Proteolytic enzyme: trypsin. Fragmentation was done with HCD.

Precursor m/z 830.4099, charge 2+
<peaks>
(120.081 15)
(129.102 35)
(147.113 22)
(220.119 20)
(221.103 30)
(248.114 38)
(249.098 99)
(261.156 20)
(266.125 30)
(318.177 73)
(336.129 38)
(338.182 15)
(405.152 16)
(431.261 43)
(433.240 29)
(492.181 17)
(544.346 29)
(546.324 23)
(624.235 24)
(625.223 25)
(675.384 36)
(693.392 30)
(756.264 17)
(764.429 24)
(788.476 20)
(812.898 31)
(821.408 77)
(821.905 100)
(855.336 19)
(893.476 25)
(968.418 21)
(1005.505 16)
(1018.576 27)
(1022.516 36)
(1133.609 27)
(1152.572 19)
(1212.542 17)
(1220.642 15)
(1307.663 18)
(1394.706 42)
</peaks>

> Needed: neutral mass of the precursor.
1658.805 Da, i.e. (m/z − 1.00728) × 2.

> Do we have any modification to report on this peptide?
Modified: yes (deamidation on N6).

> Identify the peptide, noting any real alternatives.
QHSSSN(deam)MVIMLIGNK
Probability correct: 0.99

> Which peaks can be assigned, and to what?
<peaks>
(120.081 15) ?
(129.102 35) y1-18
(147.113 22) y1
(220.119 20) ?
(221.103 30) ?
(248.114 38) b2-18
(249.098 99) b2-17
(261.156 20) y2
(266.125 30) b2
(318.177 73) y3
(336.129 38) b3-17
(338.182 15) ?
(405.152 16) ?
(431.261 43) y4
(433.240 29) ?
(492.181 17) ?
(544.346 29) y5
(546.324 23) ?
(624.235 24) b6-18
(625.223 25) b6-17
(675.384 36) y6
(693.392 30) ?
(756.264 17) b7-17
(764.429 24) ?
(788.476 20) y7
(812.898 31) ?
(821.408 77) prec-18(2+)
(821.905 100) prec-17(2+)
(855.336 19) b8-17
(893.476 25) ?
(968.418 21) b9-17
(1005.505 16) ?
(1018.576 27) y9
(1022.516 36) ?
(1133.609 27) y10
(1152.572 19) ?
(1212.542 17) b11-17
(1220.642 15) y11
(1307.663 18) y12
(1394.706 42) y13
</peaks>

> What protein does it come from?
Ras-related protein Rab-2B (RAB2B, Q8WUD1), residues 106 to 120.

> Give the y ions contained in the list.
y1, y2, y3, y4, y5, y6, y7, y9, y10, y11, y12 and y13.

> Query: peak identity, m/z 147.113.
It is y1 at m/z 147.113: the last residue (K), charge 1+.

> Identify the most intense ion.
You are looking at prec-17(2+) at m/z 821.905, which corresponds to the whole peptide after loss of ammonia.